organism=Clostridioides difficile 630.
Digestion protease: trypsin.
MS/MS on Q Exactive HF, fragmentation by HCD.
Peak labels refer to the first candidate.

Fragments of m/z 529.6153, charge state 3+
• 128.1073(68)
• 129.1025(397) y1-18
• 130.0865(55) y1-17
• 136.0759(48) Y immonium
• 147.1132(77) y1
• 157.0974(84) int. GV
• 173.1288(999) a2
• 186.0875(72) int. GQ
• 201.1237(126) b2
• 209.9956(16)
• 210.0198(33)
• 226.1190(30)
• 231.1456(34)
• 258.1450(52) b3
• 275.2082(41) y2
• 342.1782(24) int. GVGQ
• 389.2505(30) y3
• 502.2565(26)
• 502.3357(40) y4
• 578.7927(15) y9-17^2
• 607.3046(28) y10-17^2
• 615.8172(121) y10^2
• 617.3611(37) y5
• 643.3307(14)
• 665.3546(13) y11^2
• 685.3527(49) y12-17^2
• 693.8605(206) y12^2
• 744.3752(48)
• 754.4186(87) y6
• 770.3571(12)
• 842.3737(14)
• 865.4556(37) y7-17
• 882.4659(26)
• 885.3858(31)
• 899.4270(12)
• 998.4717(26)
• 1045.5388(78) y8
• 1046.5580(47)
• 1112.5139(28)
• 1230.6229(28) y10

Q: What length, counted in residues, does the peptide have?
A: 14 residues.

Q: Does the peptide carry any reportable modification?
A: Negative.

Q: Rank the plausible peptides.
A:
1. SIGVGQYQHDLNKK (99%)